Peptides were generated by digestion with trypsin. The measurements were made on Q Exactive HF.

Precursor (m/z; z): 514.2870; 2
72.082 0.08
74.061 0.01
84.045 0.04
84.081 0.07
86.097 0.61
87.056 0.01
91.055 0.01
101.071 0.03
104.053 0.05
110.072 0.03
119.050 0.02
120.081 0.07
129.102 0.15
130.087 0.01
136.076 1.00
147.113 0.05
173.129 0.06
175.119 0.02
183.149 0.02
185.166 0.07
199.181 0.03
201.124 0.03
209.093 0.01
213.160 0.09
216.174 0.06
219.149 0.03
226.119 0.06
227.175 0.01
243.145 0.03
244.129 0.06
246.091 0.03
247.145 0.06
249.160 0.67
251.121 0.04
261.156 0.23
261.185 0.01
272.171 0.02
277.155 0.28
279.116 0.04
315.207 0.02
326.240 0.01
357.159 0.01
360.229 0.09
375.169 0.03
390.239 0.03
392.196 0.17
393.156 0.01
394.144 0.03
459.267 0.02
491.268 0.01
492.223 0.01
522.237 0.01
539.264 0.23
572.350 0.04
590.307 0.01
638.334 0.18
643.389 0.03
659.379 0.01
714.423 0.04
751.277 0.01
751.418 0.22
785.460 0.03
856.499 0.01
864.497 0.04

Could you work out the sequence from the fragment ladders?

Precursor at m/z 514.2870 and 2+, hence neutral mass 1026.559 Da.

y-ion ladder, read starting at the C-terminus, from H2O plus a proton (19.018):
y1 147.113: +128.095 = K
y2 261.156: +114.043 = N
y3 392.196: +131.040 = M
y4 539.264: +147.068 = F
y5 638.334: +99.070 = V
y6 751.418: +113.084 = L/I
y7 864.497: +113.079 = L/I
Last y ion to MH+: 163.07 = Y

b series, N-terminal residue first, counted from a proton (1.007):
b2 277.155: +276.148 = perhaps L/I + Y (order unknown)
b3 390.239: +113.084 = L/I

The matched sequence, YLIVFMNK, has a theoretical mass of 1026.557 Da. The ladders do not distinguish L from I.

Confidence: near certain, 99%
Annotated peaks: 147.113 -> y1, 261.156 -> y2, 392.196 -> y3, 539.264 -> y4, 638.334 -> y5, 751.418 -> y6, 864.497 -> y7, 277.155 -> b2, 390.239 -> b3, 129.102 -> y1-H2O, 130.087 -> y1-NH3, 243.145 -> y2-H2O, 244.129 -> y2-NH3, 375.169 -> y3-NH3, 522.237 -> y4-NH3, 249.160 -> a2, 185.166 -> IV-CO internal, 199.181 -> LI-CO internal, 213.160 -> IV internal, 219.149 -> VF-CO internal, 227.175 -> LI internal, 246.091 -> MN internal, 247.145 -> VF internal, 251.121 -> FM-CO internal, 279.116 -> FM internal, 360.229 -> IVF internal, 491.268 -> IVFM internal, 72.082 -> V immonium, 84.081 -> K-NH3 immonium, 86.097 -> L/I immonium, 87.056 -> N immonium, 104.053 -> M immonium, 120.081 -> F immonium, 136.076 -> Y immonium